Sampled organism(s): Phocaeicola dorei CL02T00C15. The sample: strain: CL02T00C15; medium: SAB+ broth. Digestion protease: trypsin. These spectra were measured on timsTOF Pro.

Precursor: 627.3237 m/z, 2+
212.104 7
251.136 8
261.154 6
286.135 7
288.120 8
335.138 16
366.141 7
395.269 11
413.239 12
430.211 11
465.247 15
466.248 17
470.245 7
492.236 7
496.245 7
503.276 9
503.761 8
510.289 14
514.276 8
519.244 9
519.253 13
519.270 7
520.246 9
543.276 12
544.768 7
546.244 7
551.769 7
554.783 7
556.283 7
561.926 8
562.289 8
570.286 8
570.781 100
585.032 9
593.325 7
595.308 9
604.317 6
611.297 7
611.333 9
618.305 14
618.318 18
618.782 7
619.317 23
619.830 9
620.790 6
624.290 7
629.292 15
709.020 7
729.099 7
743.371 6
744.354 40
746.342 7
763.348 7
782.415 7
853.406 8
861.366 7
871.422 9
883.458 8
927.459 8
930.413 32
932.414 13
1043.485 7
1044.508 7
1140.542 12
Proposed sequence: IPLADPEQNEK
Estimated confidence: very high
Elemental formula: C54H88N14O20
Share of listed intensity explained: 34%
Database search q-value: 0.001
Neutral mass: 1252.633 Da
Residues the ladder does not order: P6-K11
Annotation: 744.35 (y6), 930.41 (y8), 1043.49 (y9), 1140.54 (y10), 570.78 (y10 2+), 395.27 (b4), 510.29 (b5), 629.29 (y5-H2O), 618.32 (precursor-H2O 2+)